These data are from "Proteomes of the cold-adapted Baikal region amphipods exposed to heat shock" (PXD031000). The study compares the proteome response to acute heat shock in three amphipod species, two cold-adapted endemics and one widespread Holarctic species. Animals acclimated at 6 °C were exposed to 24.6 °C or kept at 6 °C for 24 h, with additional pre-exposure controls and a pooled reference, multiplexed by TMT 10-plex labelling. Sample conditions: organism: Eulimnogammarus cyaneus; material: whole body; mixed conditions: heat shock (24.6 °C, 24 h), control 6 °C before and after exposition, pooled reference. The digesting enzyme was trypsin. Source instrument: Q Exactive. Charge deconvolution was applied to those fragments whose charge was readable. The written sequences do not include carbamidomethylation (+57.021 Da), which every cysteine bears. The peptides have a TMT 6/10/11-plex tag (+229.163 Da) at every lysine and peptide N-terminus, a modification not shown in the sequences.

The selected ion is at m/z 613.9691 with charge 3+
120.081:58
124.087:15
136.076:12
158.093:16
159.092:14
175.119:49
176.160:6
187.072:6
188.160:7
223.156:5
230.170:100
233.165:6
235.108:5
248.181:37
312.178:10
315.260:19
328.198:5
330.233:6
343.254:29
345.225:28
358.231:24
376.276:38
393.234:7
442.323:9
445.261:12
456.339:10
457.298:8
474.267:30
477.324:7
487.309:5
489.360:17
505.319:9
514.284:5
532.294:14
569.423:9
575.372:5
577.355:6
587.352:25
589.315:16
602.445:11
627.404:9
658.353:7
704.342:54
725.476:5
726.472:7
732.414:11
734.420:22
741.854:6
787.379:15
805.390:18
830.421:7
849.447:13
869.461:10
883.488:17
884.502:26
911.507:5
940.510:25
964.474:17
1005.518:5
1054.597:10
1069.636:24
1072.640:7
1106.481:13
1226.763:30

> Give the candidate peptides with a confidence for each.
{"QSSGDTADDFIEGLR": "99%"}

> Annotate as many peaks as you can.
120.081 → imm(F)
158.093 → y1-NH3
175.119 → y1
187.072 → internal-AD
230.170 → intact tag
328.198 → y3-NH3
330.233 → a1
345.225 → y3
358.231 → b1
445.261 → b2
474.267 → y4
514.284 → b3-H2O
532.294 → b3
587.352 → y5
589.315 → b4
704.342 → b5
734.420 → y6
787.379 → b6-H2O
805.390 → b6
849.447 → y7
964.474 → y8
1106.481 → b9

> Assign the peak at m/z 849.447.
m/z 849.447 is y7: the last 7 residues (DFIEGLR), charge 1+.

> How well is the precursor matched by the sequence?
The deviation from the calculated m/z of 613.9689 is +0.3 ppm.

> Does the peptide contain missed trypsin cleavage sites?
None were missed.